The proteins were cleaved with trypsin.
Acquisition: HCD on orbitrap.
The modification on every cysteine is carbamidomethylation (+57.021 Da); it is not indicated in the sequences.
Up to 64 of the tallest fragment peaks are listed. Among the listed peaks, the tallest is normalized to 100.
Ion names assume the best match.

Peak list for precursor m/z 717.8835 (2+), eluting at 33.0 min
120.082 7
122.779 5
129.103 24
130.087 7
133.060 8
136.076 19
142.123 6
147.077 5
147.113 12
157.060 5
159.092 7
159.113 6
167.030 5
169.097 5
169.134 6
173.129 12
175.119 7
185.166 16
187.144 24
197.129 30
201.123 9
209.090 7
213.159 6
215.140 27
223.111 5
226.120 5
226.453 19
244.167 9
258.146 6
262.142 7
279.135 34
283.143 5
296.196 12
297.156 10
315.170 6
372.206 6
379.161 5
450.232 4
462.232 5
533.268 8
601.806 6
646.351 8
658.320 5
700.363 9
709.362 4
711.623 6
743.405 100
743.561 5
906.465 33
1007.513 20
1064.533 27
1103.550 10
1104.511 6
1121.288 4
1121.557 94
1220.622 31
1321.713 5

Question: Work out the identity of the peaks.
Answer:
y_1	175.119
y_4	462.232
y_5	533.268
y_6	646.351
y_7	743.405
y_7^2	372.206
y_8	906.465
y_9	1007.513
y_10	1064.533
y_11	1121.557
y_12	1220.622
b_2	215.140
y_11-18	1103.550
y_12-18^2	601.806
b_2-18	197.129
b_3-18	296.196
a_2	187.144
precursor-17^2	709.362
internal TV-28	173.129
internal TV	201.123
internal TVG	258.146
internal GGTY	379.161
immonium Y	136.076

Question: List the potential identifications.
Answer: ITVGGTYPLAEASR
Match probability: 99%

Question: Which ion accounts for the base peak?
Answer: mz=743.405; ion=y_7; description=the last 7 residues (PLAEASR), charge 1+